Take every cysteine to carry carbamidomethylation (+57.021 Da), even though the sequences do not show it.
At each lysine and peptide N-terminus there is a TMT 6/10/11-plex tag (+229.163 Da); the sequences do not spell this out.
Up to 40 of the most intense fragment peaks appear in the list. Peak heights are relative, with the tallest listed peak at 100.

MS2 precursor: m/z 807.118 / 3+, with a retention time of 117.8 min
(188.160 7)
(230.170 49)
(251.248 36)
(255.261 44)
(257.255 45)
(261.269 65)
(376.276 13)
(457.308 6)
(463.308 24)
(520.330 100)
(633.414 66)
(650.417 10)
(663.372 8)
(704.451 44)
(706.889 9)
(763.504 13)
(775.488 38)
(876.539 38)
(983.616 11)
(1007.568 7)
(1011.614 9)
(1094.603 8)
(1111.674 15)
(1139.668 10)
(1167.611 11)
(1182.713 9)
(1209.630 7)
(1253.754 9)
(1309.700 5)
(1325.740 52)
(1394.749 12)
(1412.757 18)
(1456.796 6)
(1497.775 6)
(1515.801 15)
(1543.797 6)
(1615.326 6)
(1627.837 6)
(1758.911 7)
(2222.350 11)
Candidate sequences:
1. ARPIISGSQADSMTAALGSK (prob. 99%)
Formula: C97[13C]8H181N27[15N]2O33S | Calculated mass: 2418.3306 Da | Cleavages seen: 13 of 19 | Protein: Heparan sulfate proteoglycan 2 (Perlecan) (MGAL_10B066868, A0A8B6E7A6) | Location: 886-905 | Organism: Mytilus galloprovincialis | Neutral mass: 2418.332 Da | Residues whose order the peaks leave open: A1-R2, P3-S8
Ions assigned: 230.170: tag ion, 376.276: y1, 457.308: b2, 463.308: y2, 520.330: y3, 633.414: y4, 650.417: b4-NH3, 663.372: b11(2+), 704.451: y5, 706.889: b12(2+), 763.504: b5-NH3, 775.488: y6, 876.539: y7, 983.616: a8, 1007.568: y8, 1011.614: b8, 1094.603: y9, 1111.674: a9, 1139.668: b9, 1209.630: y10, 1325.740: b11, 1394.749: b12-H2O, 1412.757: b12, 1543.797: b13, 1627.837: b14-NH3

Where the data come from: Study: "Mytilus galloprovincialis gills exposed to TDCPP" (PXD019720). Material from Mytilus galloprovincialis was analysed. Conditions of this sample: run type: fraction series; material: gills; mixed conditions: control, solvent control (acetone) and TDCPP 10 µg/L at 7 and 28 days; extract: high pH reversed-phase peptide fraction; fraction: fraction 7. Protease for the digest: trypsin. The instrument in this experiment was LTQ Orbitrap Elite.